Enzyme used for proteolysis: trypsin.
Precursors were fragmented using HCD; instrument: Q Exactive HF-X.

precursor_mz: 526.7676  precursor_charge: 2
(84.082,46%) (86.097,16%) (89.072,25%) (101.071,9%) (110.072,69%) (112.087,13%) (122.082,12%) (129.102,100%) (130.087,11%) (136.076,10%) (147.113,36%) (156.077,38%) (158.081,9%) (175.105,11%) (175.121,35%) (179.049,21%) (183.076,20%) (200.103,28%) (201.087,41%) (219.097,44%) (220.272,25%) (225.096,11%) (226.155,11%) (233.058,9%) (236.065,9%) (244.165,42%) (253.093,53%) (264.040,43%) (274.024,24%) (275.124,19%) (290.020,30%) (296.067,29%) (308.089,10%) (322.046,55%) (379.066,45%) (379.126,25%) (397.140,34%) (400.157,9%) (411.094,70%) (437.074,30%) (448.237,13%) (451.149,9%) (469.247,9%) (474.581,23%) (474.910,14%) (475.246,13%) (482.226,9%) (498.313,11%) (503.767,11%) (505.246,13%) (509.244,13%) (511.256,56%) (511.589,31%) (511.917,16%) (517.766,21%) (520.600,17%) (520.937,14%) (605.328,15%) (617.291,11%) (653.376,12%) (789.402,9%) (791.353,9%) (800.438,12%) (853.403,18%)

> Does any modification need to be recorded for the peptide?
No, nothing to report.

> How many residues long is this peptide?
A total of 9 residues.

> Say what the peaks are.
{"y1": 147.11, "y2": 244.17, "y6": 653.38, "y7": 800.44, "y8++": 469.25, "b2": 253.09, "b3": 400.16, "y1-H2O": 129.10, "y1-NH3": 130.09, "y2-H2O": 226.16, "b7-H2O": 791.35, "a2": 225.10, "prec-H2O++": 517.77, "imm. K-NH3": 84.08, "imm. H": 110.07}

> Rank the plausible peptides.
DHFGSKHPK
Confidence: 99%